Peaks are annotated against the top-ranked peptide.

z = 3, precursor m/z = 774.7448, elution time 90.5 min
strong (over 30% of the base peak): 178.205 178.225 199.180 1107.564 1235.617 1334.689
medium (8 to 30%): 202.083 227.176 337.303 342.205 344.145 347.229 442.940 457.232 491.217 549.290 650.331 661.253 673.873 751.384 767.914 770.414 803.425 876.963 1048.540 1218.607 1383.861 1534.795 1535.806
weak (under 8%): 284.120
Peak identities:
mz,ion
199.180,a2
227.176,b2
342.205,b3
344.145,internal-LDD
347.229,y3
457.232,b4
491.217,internal-DDIF
549.290,y5
650.331,y6
751.384,y7
767.914,y13++
770.414,b7-H2O
803.425,y14++
876.963,y15++
1048.540,y18++
1107.564,y9
1218.607,y10-NH3
1235.617,y10
1334.689,y11
1534.795,y13
1535.806,y13 13C
Interpretation: ILDDIFASLVQNK[GG]TTSDLSK
Estimated confidence: high
Modified residues: a diglycine remnant of ubiquitin on K13 | Formula: C101H168N26O36 | Monoisotopic mass: 2321.2115 Da | Matched intensity: 68% | Bonds covered: 13 of 19 | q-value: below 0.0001 | Source protein: Lysine-specific demethylase 3A (KDM3A, Q9Y4C1) | Residues: 906-925

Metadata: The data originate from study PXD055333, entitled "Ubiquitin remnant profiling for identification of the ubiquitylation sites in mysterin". Sample from Homo sapiens. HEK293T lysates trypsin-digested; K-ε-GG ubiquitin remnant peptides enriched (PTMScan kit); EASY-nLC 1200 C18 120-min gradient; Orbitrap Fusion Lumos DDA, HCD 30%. Sample conditions: strain: HEK293T; material: cells; genotype: mysterin RING finger mutant (H4014N) overexpression; extract: K-ε-GG ubiquitin remnant peptide enrichment. The proteins were cleaved with trypsin. The fragmentation method was HCD, and the measurements were made on Orbitrap Fusion Lumos.